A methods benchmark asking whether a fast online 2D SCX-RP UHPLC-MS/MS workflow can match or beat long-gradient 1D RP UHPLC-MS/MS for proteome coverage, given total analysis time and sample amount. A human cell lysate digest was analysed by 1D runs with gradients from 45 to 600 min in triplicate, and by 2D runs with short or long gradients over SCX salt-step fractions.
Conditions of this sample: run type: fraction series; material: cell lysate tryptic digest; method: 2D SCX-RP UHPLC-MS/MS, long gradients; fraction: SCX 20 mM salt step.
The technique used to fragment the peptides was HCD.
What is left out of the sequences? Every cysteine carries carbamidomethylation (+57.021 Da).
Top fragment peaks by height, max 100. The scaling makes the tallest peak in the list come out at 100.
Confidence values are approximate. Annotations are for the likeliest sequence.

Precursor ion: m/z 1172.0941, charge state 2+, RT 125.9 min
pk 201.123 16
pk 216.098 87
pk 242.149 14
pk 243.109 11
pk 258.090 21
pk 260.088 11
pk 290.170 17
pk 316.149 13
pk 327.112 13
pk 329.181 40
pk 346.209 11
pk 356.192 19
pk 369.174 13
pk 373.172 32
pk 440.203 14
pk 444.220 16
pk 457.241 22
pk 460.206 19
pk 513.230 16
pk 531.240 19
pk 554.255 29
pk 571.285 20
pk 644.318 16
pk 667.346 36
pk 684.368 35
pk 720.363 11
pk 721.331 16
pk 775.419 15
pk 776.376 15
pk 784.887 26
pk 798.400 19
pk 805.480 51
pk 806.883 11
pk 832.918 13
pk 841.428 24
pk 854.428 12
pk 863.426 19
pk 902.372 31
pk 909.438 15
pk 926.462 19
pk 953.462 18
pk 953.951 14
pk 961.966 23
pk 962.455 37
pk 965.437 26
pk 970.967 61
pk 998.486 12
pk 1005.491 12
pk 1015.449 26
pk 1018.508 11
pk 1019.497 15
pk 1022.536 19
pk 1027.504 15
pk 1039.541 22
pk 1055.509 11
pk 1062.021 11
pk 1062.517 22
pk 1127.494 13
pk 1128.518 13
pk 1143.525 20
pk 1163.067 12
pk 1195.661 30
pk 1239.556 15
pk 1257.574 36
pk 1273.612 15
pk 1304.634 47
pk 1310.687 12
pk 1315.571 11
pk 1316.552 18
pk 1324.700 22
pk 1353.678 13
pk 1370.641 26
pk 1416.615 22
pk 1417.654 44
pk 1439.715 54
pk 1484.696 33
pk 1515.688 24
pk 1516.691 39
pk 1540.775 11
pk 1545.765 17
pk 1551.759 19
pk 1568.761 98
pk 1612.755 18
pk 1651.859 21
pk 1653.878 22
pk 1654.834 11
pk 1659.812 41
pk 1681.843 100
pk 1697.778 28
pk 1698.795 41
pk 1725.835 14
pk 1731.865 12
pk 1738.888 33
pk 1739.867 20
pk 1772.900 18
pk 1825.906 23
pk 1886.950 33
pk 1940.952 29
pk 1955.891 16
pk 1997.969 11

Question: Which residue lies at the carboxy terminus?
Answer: Leucine or isoleucine (L/I).

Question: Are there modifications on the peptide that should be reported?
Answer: No, there is none to report.

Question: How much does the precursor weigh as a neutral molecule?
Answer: 2342.174 Da, where the mass equals 2 times (m/z − 1.00728).

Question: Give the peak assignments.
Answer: internal IS (201.123), b2 (216.098), internal IQ (242.149), internal QN (243.109), internal GSD (260.088), y3 (290.170), internal SDI (316.149), b3 (329.181), internal NIQ (356.192), internal LGSD (373.172), b4 (457.241), b5-NH3 (554.255), b5 (571.285), y7-H2O (644.318), b6-NH3 (667.346), b6 (684.368), b12++ (720.363), y8 (775.419), b13-NH3++ (776.376), b13++ (784.887), b7 (798.400), b14-NH3++ (832.918), b14++ (841.428), b8-NH3 (909.438), b8 (926.462), b17-H2O++ (961.966), b17-NH3++ (962.455), b17++ (970.967), b18-H2O++ (1018.508), y10 (1019.497), b9-NH3 (1022.536), b18++ (1027.504), b9 (1039.541), b19-H2O++ (1062.021), b19-NH3++ (1062.517), p-H2O++ (1163.067), b10 (1195.661), y12 (1304.634), b11 (1324.700), b12 (1439.715), a13 (1540.775), y14 (1545.765), b13-NH3 (1551.759), b13 (1568.761), y15 (1659.812), b14 (1681.843), b15 (1738.888), y16 (1772.900), b16 (1825.906), y17 (1886.950), b17 (1940.952), y18-NH3 (1997.969)

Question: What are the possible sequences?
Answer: TNIQNLNQLREDELGSDISAL (99%)

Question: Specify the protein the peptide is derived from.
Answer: A-kinase anchor protein 9 (AKAP9, Q99996), residues 2584 to 2604.

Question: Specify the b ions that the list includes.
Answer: b2, b3, b4, b5, b6, b7, b8, b9, b10, b11, b12, b13, b14, b15, b16, b17 and b18.

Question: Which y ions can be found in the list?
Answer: y3, y8, y10, y12, y14, y15, y16 and y17.